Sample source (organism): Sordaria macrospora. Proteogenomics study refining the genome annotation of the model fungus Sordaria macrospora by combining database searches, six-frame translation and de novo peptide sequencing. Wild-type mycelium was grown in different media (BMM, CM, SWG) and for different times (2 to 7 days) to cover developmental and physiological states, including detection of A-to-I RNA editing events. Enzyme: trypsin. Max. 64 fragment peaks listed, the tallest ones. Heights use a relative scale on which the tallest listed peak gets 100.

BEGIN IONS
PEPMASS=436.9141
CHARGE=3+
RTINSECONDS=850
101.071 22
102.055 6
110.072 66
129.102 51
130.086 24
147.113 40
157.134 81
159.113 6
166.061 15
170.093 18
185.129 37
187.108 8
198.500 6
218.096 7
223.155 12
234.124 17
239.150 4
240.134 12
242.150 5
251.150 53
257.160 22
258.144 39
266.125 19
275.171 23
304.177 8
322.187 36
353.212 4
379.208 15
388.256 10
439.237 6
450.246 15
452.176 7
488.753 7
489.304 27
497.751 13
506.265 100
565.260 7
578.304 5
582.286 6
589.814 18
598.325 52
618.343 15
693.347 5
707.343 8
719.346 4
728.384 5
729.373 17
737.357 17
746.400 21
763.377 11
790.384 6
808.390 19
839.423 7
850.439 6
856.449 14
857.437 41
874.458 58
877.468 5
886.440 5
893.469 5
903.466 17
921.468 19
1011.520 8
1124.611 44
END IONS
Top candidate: LALHQQETLQK
Assignment confidence: 0.99
Modifications: none
Formula: C57H97N17O18
Theoretical neutral mass: 1307.7197 Da
Share of listed intensity explained: 81%
Species: Sordaria macrospora
Observed mass: 1307.720 Da
Annotation: 101.07 is imm Q, 102.06 is imm E, 110.07 is imm H, 129.10 is y1-H2O, 130.09 is y1-NH3, 147.11 is y1, 157.13 is a2, 185.13 is b2, 223.16 is internal LH-CO, 242.15 is internal LQ, 251.15 is internal LH, 257.16 is y2-H2O, 258.14 is y2-NH3, 266.13 is internal HQ, 275.17 is y2, 322.19 is internal ALH, 379.21 is internal LHQ, 388.26 is y3, 450.25 is internal ALHQ, 489.30 is y4, 497.75 is y8-NH3++, 506.27 is y8++, 589.81 is y10-NH3++, 598.33 is y10++, 618.34 is y5, 728.38 is y6-H2O, 729.37 is y6-NH3, 746.40 is y6, 856.45 is y7-H2O, 857.44 is y7-NH3, 874.46 is y7, 903.47 is b8-H2O, 921.47 is b8, 1011.52 is y8, 1124.61 is y9